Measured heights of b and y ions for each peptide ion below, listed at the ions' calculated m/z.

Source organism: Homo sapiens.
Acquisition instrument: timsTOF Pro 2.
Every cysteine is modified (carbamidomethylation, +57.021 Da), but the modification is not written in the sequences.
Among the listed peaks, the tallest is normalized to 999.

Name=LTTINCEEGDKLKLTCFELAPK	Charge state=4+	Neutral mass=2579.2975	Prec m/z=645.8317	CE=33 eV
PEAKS
{244.166, 456} (y2)|{315.203, 500} (y3)|{428.287, 423} (y4)|{483.242, 109} (y8²⁺)|{539.784, 250} (y9²⁺)|{557.329, 434} (y5)
{603.831, 576} (y10²⁺)|{704.398, 434} (y6)|{724.421, 109} (y12²⁺)|{810.445, 456} (y14²⁺)|{874.966, 999} (y15²⁺)|{939.487, 282} (y16²⁺)
{1019.503, 250} (y17²⁺)|{1076.524, 739} (y18²⁺)|{1078.560, 739} (y9)|{1206.655, 271} (y10)
$$$$

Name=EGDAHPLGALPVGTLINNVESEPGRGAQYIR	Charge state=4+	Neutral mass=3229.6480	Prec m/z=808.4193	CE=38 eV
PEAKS
{302.098, 431} (b3)|{451.266, 204} (y3)|{481.241, 257} (b10²⁺)|{509.283, 159} (y9²⁺)|{510.194, 923} (b5)|{529.767, 325} (b11²⁺)
{573.804, 166} (y10²⁺)|{579.301, 469} (b12²⁺)|{607.812, 538} (b13²⁺)|{617.320, 636} (y11²⁺)|{650.362, 227} (y5)|{658.336, 265} (b14²⁺)
{681.842, 386} (y12²⁺)|{707.383, 197} (y6)|{720.331, 325} (b7)|{731.376, 151} (y13²⁺)|{771.420, 500} (b16²⁺)|{777.353, 98} (b8)
{788.397, 159} (y14²⁺)|{828.441, 91} (b17²⁺)|{845.419, 560} (y15²⁺)|{848.390, 318} (b9)|{901.961, 999} (y16²⁺)|{958.503, 159} (y17²⁺)
{961.474, 515} (b10)|{999.518, 76} (b20²⁺)|{1009.027, 325} (y18²⁺)|{1017.559, 83} (y9)|{1037.537, 424} (y19²⁺)|{1087.072, 340} (y20²⁺)
{1135.598, 340} (y21²⁺)|{1157.595, 182} (b12)|{1227.659, 182} (y23²⁺)|{1233.633, 76} (y11)|{1428.748, 83} (b15)
$$$$

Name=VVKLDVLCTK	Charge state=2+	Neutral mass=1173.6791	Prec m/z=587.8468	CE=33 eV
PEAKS
{248.160, 379} (y2)|{327.239, 174} (b3)|{408.191, 961} (y3)|{440.323, 166} (b4)|{521.275, 900} (y4)|{555.350, 166} (b5)
{620.344, 689} (y5)|{654.419, 235} (b6)|{735.371, 734} (y6)|{767.503, 469} (b7)|{848.455, 999} (y7)|{976.550, 477} (y8)
{1075.618, 348} (y9)
$$$$

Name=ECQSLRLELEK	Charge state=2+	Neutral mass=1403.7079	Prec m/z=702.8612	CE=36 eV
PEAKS
{276.155, 476} (y2)|{290.081, 317} (b2)|{418.139, 999} (b3)|{518.282, 190} (y4)|{631.366, 317} (y5)|{774.356, 682} (b6)
{787.467, 190} (y6)|{887.440, 951} (b7)|{987.583, 777} (y8)|{1016.483, 174} (b8)|{1115.642, 190} (y9)|{1129.567, 254} (b9)
{1258.610, 650} (b10)
$$$$

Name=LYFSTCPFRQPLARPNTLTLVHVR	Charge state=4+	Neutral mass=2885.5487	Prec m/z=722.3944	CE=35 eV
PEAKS
{277.155, 471} (b2)|{411.246, 999} (y3)|{510.315, 628} (y4)|{511.255, 157} (b4)|{623.399, 143} (y5)|{724.446, 300} (y6)
{793.978, 828} (y14²⁺)|{1132.586, 342} (b19²⁺)|{1149.674, 300} (y10)|{1172.556, 143} (b9)
$$$$

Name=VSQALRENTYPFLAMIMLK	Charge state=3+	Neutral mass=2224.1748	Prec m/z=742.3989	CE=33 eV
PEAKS
{386.203, 205} (b4)|{391.237, 377} (y3)|{499.287, 180} (b5)|{500.265, 336} (b9²⁺)|{504.321, 237} (y4)|{532.306, 999} (y9²⁺)
{613.837, 205} (y10²⁺)|{630.323, 197} (b11²⁺)|{635.362, 500} (y5)|{655.389, 262} (b6)|{706.399, 82} (y6)|{784.431, 188} (b7)
{819.483, 573} (y7)|{898.474, 197} (b8)|{956.015, 180} (y16²⁺)|{966.552, 82} (y8)|{999.522, 213} (b9)|{1020.044, 475} (y17²⁺)
{1063.560, 475} (y18²⁺)|{1063.604, 426} (y9)|{1162.585, 385} (b10)
$$$$

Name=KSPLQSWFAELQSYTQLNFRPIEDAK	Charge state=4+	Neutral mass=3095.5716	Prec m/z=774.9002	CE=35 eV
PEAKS
{218.150, 244} (y2)|{277.668, 914} (b5²⁺)|{414.224, 446} (b7²⁺)|{426.271, 106} (b4)|{462.219, 330} (y4)|{487.758, 648} (b8²⁺)
{523.277, 308} (b9²⁺)|{545.288, 436} (y9²⁺)|{554.330, 701} (b5)|{575.304, 213} (y5)|{587.798, 712} (b10²⁺)|{601.830, 149} (y10²⁺)
{641.362, 244} (b6)|{665.859, 670} (y11²⁺)|{672.356, 701} (y6)|{708.370, 393} (b12²⁺)|{716.383, 999} (y12²⁺)|{751.886, 351} (b13²⁺)
{797.915, 276} (y13²⁺)|{827.441, 213} (b7)|{828.457, 223} (y7)|{841.431, 638} (y14²⁺)|{905.460, 680} (y15²⁺)|{962.002, 276} (y16²⁺)
{974.509, 383} (b8)|{975.526, 213} (y8)|{1026.523, 404} (y17²⁺)|{1045.547, 266} (b9)|{1062.042, 755} (y18²⁺)|{1089.569, 372} (y9)
{1135.576, 106} (y19²⁺)|{1174.589, 542} (b10)|{1202.653, 106} (y10)|{1272.132, 117} (y21²⁺)|{1287.673, 255} (b11)|{1431.759, 213} (y12)
$$$$

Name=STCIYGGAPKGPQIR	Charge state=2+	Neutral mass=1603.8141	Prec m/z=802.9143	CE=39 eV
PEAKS
{349.118, 794} (b3)|{462.202, 128} (b4)|{513.314, 269} (y4)|{570.336, 589} (y5)|{625.265, 295} (b5)|{739.308, 141} (b7)
{795.484, 448} (y7)|{810.345, 320} (b8)|{866.521, 295} (y8)|{923.542, 512} (y9)|{980.564, 999} (y10)|{1143.627, 679} (y11)
{1416.742, 128} (y13)
$$$$